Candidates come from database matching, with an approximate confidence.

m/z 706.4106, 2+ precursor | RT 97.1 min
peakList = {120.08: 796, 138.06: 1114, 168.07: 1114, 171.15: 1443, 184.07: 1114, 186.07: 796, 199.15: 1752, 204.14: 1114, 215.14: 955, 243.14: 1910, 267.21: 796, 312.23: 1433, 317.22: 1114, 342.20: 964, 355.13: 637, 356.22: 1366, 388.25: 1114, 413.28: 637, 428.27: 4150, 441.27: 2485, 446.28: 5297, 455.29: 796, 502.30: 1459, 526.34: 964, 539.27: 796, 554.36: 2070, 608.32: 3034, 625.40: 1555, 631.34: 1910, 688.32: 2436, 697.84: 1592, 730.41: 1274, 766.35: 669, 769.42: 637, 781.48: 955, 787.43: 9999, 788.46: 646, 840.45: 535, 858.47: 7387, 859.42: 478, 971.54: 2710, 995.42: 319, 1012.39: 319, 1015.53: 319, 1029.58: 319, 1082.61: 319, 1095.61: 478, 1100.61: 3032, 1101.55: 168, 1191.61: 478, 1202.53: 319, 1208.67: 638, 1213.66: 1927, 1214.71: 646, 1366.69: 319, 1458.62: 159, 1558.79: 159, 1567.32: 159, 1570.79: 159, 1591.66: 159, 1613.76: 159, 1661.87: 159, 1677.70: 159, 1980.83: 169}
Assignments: 317.22 is y3, 388.25 is y4, 502.30 is y5, 631.34 is y6, 730.41 is y7, 787.43 is y8, 858.47 is y9, 971.54 is y10, 1100.61 is y11, 1213.66 is y12, 199.15 is b2, 312.23 is b3, 441.27 is b4, 554.36 is b5, 625.40 is b6, 781.48 is b8, 1095.61 is b11, 1208.67 is b12, 769.42 is y8-H2O, 840.45 is y9-H2O, 171.15 is a2, 342.20 is VLE internal, 356.22 is LEL internal, 455.29 is VLEL internal
Putative peptide: VVLELAGVENALGK (99%)
Formula: C63H110N16O20
Calculated monoisotopic mass: 1410.8082 Da
Precursor mass error: -1.1 ppm
Explained intensity: 58%
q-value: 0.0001
Precursor neutral mass: 1410.807 Da
Order not fixed by the main ion series: G13-K14

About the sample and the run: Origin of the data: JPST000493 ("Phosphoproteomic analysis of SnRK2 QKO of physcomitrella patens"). Sample conditions: organism: Physcomitrella patens. The protease here was trypsin. Acquired on TripleTOF 5600.